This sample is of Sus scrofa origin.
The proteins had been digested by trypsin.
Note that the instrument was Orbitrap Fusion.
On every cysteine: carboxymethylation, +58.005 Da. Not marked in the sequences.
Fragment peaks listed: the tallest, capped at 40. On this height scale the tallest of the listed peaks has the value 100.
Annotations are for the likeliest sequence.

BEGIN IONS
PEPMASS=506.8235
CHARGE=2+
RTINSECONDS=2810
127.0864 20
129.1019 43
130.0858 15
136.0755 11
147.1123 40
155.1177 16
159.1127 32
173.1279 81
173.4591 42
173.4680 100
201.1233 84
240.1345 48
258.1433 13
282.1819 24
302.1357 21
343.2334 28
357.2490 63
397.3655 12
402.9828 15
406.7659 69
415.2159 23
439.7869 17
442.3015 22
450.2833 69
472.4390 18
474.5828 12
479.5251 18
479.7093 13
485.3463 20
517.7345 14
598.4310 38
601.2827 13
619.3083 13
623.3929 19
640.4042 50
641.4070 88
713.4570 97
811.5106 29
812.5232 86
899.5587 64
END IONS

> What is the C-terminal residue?
That is lysine (K).

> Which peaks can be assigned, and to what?
147.1123 -> y1 +K, 357.2490 -> y3 +PL, 485.3463 -> y4 +K, 598.4310 -> y5 +L, 713.4570 -> y6 +D, 812.5232 -> y7 +V, 406.7659 -> y7++, 899.5587 -> y8 +S, 450.2833 -> y8++, 201.1233 -> b2 +LS, 415.2159 -> b4 +VD, 129.1019 -> y1-H2O, 130.0858 -> y1-NH3, 282.1819 -> b3-H2O, 173.1279 -> a2, 302.1357 -> int(SVD)

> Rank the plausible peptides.
LSVDLKPLK (prob. 0.99)

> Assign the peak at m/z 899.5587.
The ion observed at m/z 899.5587 is y8. It represents the last 8 residues (SVDLKPLK), charge 1+.

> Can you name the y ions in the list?
y1, y3, y4, y5, y6, y7 and y8.

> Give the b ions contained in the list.
b2 and b4.

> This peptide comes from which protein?
Myosin-binding protein C, slow-type (MYBPC1, A0A4X1T308), residues 501 to 509; it is shared, with other genes numbering 11.